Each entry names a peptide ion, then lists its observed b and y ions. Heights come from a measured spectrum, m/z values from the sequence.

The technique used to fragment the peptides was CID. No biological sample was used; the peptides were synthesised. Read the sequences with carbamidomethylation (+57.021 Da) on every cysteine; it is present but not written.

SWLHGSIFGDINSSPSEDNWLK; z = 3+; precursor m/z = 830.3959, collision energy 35
[988.473, 100] y_8,
[494.740, 39] y_8^2,
[751.357, 37] b_14^2,
[707.841, 24] b_13^2,
[1075.505, 24] y_9,
[664.325, 19] b_12^2,
[1100.516, 16] b_10,
[1162.537, 16] y_10,
[1172.037, 16] b_21^2,
[607.304, 13] b_11^2,
[752.849, 13] y_13^2,
[781.399, 13] b_7,
[1213.600, 13] b_11,
[1115.495, 11] b_20^2,
[1276.580, 11] y_11,
[695.336, 10] y_12^2,
[891.421, 10] y_7,
[550.762, 9] b_10^2,
[1501.707, 8] b_14,
[675.346, 7] y_5,
[799.884, 7] b_15^2,
[804.389, 7] y_6,
[854.894, 7] y_15^2,
[538.256, 6] y_9^2,
[638.794, 6] y_11^2,
[928.468, 6] b_8,
[965.434, 6] b_18^2,
[560.319, 5] y_4,
[1022.456, 5] b_19^2,
[1051.993, 5] y_19^2,
[668.315, 4] b_6,
[1108.535, 4] y_20^2,
[1327.643, 4] b_12,
[581.283, 3] b_5,
[907.921, 3] b_17^2,
[985.489, 3] b_9,
[446.276, 2] y_3,
[524.262, 2] b_4,
[954.952, 2] y_17^2,
[983.463, 2] y_18^2,
[1414.675, 2] b_13,
[260.197, 1] y_2,
[843.400, 1] b_16^2,
[911.436, 1] y_16^2

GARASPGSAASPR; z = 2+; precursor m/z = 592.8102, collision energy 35
[742.384, 100] y_8,
[900.453, 64] y_10,
[913.449, 58] b_11,
[829.416, 52] y_9,
[528.781, 29] y_11^2,
[826.417, 27] b_10,
[443.236, 24] b_5,
[285.167, 14] b_3,
[356.204, 14] b_4,
[272.172, 12] y_2,
[564.299, 11] y_12^2,
[755.379, 11] b_9,
[415.212, 10] y_9^2,
[645.331, 10] y_7,
[684.342, 10] b_8,
[505.754, 9] b_12^2,
[1010.501, 9] b_12,
[430.241, 8] y_4,
[359.204, 7] y_3,
[378.193, 6] b_9^2,
[501.278, 6] y_5,
[175.119, 4] y_1,
[540.289, 4] b_6,
[371.696, 3] y_8^2,
[457.228, 3] b_11^2,
[270.648, 2] b_6^2,
[588.310, 2] y_6

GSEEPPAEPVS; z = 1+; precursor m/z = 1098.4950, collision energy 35
[797.331, 100] b_8,
[993.452, 44] b_10,
[599.304, 28] y_6,
[500.199, 13] b_5,
[668.289, 7] b_7,
[825.399, 4] y_8,
[597.251, 3] b_6,
[894.384, 3] b_9,
[696.356, 2] y_7

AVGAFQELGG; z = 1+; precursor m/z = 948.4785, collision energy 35
[816.425, 100] b_8,
[873.446, 67] b_9,
[703.341, 31] b_7,
[778.373, 14] y_8,
[574.298, 8] b_6,
[503.246, 6] y_5,
[650.314, 4] y_6,
[721.352, 2] y_7,
[877.441, 2] y_9,
[446.240, 1] b_5

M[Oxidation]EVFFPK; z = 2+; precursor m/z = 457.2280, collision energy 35
[538.302, 100] y_4,
[637.371, 96] y_5,
[244.166, 58] y_2,
[376.154, 51] b_3,
[391.234, 39] y_3,
[277.085, 32] b_2,
[670.291, 19] b_5,
[766.413, 14] y_6,
[523.222, 11] b_4,
[767.343, 8] b_6,
[147.113, 4] y_1,
[319.189, 2] y_5^2

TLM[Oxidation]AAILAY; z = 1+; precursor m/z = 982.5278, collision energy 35
[801.454, 100] b_8,
[730.417, 37] b_7,
[617.333, 26] b_6,
[504.249, 6] b_5,
[768.396, 2] y_7